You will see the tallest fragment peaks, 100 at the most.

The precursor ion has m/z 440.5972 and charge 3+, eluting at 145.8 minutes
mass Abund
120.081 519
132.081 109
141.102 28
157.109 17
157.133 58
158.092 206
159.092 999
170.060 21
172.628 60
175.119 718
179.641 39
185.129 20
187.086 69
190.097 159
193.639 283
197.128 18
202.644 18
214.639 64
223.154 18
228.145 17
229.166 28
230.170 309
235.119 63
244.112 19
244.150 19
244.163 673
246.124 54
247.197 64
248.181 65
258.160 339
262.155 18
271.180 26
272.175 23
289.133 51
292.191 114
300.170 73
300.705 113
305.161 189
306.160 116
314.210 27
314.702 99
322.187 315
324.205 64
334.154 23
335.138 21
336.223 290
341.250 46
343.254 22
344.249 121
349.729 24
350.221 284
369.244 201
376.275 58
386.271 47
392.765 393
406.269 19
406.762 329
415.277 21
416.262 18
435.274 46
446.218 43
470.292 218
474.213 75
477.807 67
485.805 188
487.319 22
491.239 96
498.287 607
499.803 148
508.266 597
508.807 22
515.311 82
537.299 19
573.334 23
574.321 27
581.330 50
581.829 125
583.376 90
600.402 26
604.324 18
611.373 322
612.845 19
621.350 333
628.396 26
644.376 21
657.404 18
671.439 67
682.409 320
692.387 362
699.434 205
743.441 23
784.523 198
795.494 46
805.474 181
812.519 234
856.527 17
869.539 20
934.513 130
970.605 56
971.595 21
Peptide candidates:
#1 [TMT6plex]-REIALWFR: 0.99
Elemental formula: C60[13C]4H99N16[15N]O13
Calculated monoisotopic mass: 1318.7713 Da
Precursor error: -1.1 ppm
Backbone bonds with an ion: 7 of 7
Protein's organism: Homo sapiens
Measured neutral mass: 1318.770 Da
Order not fixed by the main ion series: none
Annotated peaks:
F immonium	120.081
y1-H2O	157.109
int(IA-CO)	157.133
y1-NH3	158.092
W immonium	159.092
y1	175.119
int(IA)	185.129
b1^2	193.639
intact tag	230.170
y3-NH3^2	246.124
b2^2	258.160
int(LW-CO)	272.175
int(LW)	300.170
y2-NH3	305.161
int(WF-CO)	306.160
b3^2	314.702
y2	322.187
int(WF)	334.154
b4^2	350.221
b1	386.271
b5^2	406.762
a2	487.319
y3-NH3	491.239
b2-NH3	498.287
b6^2	499.803
y3	508.266
b2	515.311
b7^2	573.334
a3	600.402
y4-NH3	604.324
b3-NH3	611.373
y4	621.350
b3	628.396
a4	671.439
b4-NH3	682.409
y5	692.387
b4	699.434
a5	784.523
b5-NH3	795.494
y6	805.474
b5	812.519
y7	934.513

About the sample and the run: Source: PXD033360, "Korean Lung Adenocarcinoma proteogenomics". The analysed material came from Homo sapiens. Sample conditions: material: lung tissue; clinical group: never-smoker lung adenocarcinoma without EGFR or ALK alteration; extract: tryptic peptides, high-pH reversed-phase fraction, global proteome; fraction: 20. The protease used was trypsin. Fragmentation: HCD; instrument: Q Exactive.